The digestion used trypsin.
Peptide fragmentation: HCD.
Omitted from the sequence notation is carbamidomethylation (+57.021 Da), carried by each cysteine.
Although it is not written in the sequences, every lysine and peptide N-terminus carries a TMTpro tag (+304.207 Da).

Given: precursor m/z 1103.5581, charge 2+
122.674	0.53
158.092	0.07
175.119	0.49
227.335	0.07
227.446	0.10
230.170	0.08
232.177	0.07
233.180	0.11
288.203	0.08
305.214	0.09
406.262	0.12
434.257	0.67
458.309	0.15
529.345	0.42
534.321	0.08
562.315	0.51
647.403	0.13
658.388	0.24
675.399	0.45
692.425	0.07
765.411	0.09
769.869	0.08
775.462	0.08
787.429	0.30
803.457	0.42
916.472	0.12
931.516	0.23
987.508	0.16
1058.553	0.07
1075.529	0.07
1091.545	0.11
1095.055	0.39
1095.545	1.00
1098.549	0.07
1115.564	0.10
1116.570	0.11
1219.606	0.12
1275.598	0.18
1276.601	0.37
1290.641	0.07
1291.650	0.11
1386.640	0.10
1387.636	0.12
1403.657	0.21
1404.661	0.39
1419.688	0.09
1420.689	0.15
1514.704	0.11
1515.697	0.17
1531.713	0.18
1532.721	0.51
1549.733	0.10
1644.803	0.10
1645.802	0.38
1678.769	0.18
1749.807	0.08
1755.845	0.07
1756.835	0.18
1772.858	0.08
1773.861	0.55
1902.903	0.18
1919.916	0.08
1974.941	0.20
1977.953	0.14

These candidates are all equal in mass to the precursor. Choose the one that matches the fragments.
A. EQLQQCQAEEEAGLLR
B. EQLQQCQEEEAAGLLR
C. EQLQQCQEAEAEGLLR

A - EQLQQCQAEEEAGLLR.

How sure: 0.99
Marked peaks:
175.119: y1
288.203: y2
458.309: y4
529.345: y5
658.388: y6
787.429: y7
916.472: y8
987.508: y9
1115.564: y10
1275.598: y11
1403.657: y12
1531.713: y13
1644.803: y14
1772.858: y15
434.257: b1
562.315: b2
675.399: b3
803.457: b4
931.516: b5
1091.545: b6
1219.606: b7
1290.641: b8
1419.688: b9
158.092: y1-NH3
1098.549: y10-NH3
1386.640: y12-NH3
1755.845: y15-NH3
406.262: a1
534.321: a2
647.403: a3
775.462: a4
305.214: whole tag
1116.570: y10+i
1387.636: y12-NH3+i